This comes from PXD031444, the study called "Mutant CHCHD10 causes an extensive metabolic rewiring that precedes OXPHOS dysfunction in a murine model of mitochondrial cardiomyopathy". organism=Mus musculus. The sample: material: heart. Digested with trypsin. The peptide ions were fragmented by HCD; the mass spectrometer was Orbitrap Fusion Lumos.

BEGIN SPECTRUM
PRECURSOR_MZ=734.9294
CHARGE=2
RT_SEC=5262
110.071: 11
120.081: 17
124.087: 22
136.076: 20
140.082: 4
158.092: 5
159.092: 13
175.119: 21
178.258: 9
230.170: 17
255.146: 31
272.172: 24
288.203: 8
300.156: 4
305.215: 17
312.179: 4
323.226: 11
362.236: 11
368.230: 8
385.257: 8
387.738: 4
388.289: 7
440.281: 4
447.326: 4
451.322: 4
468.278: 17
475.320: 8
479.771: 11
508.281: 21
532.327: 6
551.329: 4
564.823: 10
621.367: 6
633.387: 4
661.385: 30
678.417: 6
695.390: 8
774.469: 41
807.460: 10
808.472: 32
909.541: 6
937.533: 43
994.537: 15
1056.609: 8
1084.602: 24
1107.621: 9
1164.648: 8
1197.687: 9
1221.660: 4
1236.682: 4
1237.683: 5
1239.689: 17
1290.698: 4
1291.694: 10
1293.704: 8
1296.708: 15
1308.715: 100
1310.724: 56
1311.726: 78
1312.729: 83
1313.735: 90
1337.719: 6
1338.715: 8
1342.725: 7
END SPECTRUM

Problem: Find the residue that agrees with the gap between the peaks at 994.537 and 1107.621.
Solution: A difference of 113.084 is observed; it matches leucine or isoleucine (L/I), residue mass 113.084.

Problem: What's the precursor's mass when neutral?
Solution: 1467.844 Da; that is (m/z − 1.00728) times 2.

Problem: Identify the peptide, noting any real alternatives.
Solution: (tmtpro)-GLGELYFLPR
Confidence: confident

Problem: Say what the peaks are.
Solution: b6 (937.533) | b5 (774.469) | y6 (808.472) | y2-NH3 (255.146) | b4 (661.385) | b7 (1084.602) | y2 (272.172) | y1 (175.119) | imm(Y) (136.076) | imm(F) (120.081) | intact tag (305.215) | y8 (994.537) | b1 (362.236) | b8 (1197.687) | y9 (1107.621) | a7 (1056.609) | b2 (475.320) | y3-NH3 (368.230) | y3 (385.257) | y5 (695.390) | y4 (532.327) | a6 (909.541) | y1-NH3 (158.092) | internal LGE (300.156) | a4 (633.387) | a2 (447.326)

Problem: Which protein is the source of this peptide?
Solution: Methionine--tRNA ligase, mitochondrial (Mars2, Q499X9), residues 540 to 549.